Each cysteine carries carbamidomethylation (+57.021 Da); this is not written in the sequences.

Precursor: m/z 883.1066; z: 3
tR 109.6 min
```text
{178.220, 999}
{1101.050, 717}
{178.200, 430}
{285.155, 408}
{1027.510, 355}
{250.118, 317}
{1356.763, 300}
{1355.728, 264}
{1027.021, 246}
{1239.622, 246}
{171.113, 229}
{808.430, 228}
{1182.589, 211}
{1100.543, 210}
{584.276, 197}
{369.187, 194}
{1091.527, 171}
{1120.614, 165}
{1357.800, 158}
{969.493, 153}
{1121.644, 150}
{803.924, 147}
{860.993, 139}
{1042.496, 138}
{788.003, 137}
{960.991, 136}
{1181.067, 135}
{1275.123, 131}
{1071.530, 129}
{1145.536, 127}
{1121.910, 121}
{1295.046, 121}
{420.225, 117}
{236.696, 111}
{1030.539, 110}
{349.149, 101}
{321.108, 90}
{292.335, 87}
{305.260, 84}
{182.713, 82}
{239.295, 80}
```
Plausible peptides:
1. VANYFDW(+31.99)ISYHVGRPLISQHNV, probability 0.40
Measured neutral mass: 2646.298 Da
Assigned peaks: 171.113 = b2+, 285.155 = b3+, 349.149 = internal ANY, 369.187 = y3+, 584.276 = y5+, 803.924 = y14++, 960.991 = y16-NH3++, 969.493 = y16++, 1027.021 = y17++, 1091.527 = y18-H2O++, 1100.543 = y18++, 1120.614 = y10+, 1356.763 = y12+

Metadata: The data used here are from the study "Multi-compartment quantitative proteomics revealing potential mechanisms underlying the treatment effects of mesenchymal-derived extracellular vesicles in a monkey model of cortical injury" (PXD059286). Derived from Macaca mulatta. Sample conditions: material: depleted plasma; health: cortical injury of primary motor cortex; time: 14 days after injury (before second infusion). Digestion protease: trypsin. Acquired on Orbitrap Fusion Lumos with HCD.